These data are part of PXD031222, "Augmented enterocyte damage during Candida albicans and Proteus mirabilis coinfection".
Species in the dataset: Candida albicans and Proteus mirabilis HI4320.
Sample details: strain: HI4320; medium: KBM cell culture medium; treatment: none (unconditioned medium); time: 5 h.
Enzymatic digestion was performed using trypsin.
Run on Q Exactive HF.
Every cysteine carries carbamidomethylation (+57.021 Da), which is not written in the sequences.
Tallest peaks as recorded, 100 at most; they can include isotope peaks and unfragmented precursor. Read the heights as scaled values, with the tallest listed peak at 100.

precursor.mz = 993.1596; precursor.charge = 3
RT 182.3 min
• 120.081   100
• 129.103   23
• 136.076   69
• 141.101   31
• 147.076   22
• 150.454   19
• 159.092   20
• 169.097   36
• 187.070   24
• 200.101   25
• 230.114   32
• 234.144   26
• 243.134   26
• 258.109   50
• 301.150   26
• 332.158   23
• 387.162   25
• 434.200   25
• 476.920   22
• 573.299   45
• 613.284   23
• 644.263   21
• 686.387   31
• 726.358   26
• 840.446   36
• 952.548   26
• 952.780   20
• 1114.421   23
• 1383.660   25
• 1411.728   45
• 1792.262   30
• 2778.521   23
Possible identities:
* ADAAEWAQAYTQIFPAYQLLIESYSK 0.90
Modified residues: none
Molecular formula: C139H201N31O42
Monoisotopic mass: 2976.4545 Da
Precursor error: +0.8 ppm
Share of listed intensity explained: 75%
Bonds covered: 8 of 25
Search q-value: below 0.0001
From protein: Isochorismatase (PMI2203, B4F1S0)
Protein positions: 185-210
Species: Proteus mirabilis
Precursor neutral mass: 2976.457 Da
Order not shown by the fragments: A1-D2, A4-W6, A7-F14, P15-Q18, E22-Y24, S25-K26
Annotated peaks: y2 (234.144), y5 (613.284), y6 (726.358), y8 (952.548), y12 (1411.728), b2 (187.070), b3 (258.109), b6 (644.263), y1-H2O (129.103), a3 (230.114), int PA-CO (141.101), int PA (169.097), int AQ (200.101), int IE (243.134), int PAY (332.158), int AEW (387.162), int AQAY (434.200), int PAYQL (573.299), int PAYQLL (686.387), immonium F (120.081), immonium Y (136.076), immonium W (159.092)